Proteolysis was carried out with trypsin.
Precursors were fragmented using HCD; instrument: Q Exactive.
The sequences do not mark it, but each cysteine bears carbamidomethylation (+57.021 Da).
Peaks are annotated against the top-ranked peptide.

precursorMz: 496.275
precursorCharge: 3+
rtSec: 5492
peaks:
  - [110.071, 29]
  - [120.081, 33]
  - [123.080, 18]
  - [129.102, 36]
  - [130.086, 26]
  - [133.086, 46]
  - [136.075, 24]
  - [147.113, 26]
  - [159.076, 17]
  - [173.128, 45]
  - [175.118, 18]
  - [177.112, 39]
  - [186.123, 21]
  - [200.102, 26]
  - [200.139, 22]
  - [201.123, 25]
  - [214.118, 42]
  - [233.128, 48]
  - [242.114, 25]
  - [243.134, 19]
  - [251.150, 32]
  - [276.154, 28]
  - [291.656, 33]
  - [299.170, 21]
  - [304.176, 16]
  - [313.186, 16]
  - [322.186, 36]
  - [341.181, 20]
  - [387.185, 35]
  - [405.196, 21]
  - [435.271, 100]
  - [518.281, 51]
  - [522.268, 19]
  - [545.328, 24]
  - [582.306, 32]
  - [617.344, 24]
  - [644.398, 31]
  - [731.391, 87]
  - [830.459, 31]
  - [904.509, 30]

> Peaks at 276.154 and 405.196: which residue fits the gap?
The gap is 129.042, which matches glutamate (E), residue mass 129.043.

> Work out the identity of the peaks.
y1 = 147.113; y2 = 276.154; y3 = 405.196; y4 = 518.281; y5 = 617.344; y6 = 731.391; y7 = 830.459; b2 = 159.076; y1-18 = 129.102; y1-17 = 130.086; y3-18 = 387.185; b3-18 = 242.114; b4-18 = 341.181; internal-VAQ = 299.170; internal-VVN = 313.186

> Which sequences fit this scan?
ASTVAQVVNVLEEK - almost certain, 99%

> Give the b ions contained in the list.
b2.

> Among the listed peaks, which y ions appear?
y1, y2, y3, y4, y5, y6 and y7.

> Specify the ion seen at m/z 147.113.
m/z 147.113 is labelled y1, which refers to the last residue (K), charge 1+.